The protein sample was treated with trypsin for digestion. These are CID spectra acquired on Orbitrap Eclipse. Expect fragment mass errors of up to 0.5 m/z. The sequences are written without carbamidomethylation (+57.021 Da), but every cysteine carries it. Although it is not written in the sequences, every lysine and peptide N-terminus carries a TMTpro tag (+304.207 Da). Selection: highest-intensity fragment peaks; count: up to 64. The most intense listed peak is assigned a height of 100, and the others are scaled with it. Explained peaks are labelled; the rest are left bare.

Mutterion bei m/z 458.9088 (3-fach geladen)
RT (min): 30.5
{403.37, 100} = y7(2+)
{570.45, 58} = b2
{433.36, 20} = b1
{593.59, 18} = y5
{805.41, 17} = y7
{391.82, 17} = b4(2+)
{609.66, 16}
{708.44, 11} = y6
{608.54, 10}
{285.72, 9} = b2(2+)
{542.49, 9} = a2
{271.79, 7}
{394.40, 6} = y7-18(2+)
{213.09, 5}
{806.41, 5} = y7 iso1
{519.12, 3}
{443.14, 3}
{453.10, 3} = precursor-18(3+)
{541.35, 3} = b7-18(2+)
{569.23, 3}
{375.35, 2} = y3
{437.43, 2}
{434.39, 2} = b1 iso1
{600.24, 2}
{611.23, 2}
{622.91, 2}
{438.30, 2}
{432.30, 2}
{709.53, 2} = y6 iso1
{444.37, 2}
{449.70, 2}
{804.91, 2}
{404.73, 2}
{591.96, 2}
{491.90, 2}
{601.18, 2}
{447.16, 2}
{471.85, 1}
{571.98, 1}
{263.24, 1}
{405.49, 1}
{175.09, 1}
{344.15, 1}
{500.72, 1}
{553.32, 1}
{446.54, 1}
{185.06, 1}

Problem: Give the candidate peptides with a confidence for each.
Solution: QHPDMSVTR (very strong)

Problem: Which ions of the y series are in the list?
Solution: y3, y5, y6 and y7.